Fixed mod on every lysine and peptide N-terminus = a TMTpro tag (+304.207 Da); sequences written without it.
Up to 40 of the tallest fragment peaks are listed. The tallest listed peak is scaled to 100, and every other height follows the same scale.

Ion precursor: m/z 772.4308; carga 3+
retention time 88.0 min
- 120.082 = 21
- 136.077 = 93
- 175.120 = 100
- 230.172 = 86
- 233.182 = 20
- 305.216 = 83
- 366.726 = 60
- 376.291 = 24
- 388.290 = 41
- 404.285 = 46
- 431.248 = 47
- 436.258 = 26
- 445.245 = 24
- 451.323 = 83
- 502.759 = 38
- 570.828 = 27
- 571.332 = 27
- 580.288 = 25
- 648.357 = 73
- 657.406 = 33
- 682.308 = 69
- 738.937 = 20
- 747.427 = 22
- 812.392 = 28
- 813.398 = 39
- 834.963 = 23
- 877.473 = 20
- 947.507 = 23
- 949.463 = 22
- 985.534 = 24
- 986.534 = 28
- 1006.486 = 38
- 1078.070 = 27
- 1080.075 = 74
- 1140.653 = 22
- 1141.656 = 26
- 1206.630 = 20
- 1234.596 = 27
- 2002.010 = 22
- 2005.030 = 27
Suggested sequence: VEDVEALDQKGYNAR (confidence 99%)
PTMs: only the fixed ones | Elemental formula: C88[13C]14H165N23[15N]4O33 | Theoretical neutral mass: 2314.2414 Da | Matched intensity: 37% | Cleavages seen: 7 of 14 | Organism: Mus musculus | Neutral mass: 2314.271 Da | Stretches of unproven order: E2-D3, E5-A6, L7-D8, Q9-K10, G11-A14
What each peak is:
m/z 175.12: y1
m/z 580.29: y5
m/z 1140.65: y7
m/z 570.83: y7^2
m/z 404.29: b1
m/z 648.36: b3
m/z 747.43: b4
m/z 947.51: b6
m/z 376.29: a1
m/z 136.08: immonium Y
m/z 305.22: cleaved tag
m/z 571.33: y7^2 13C
m/z 1141.66: y7 13C

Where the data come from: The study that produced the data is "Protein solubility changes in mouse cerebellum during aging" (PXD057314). Organism: Mus musculus. The sample: run type: fraction series; material: cerebellum; fraction: 54. Proteins were cut into peptides with trypsin. Setup: Orbitrap Exploris 480, HCD.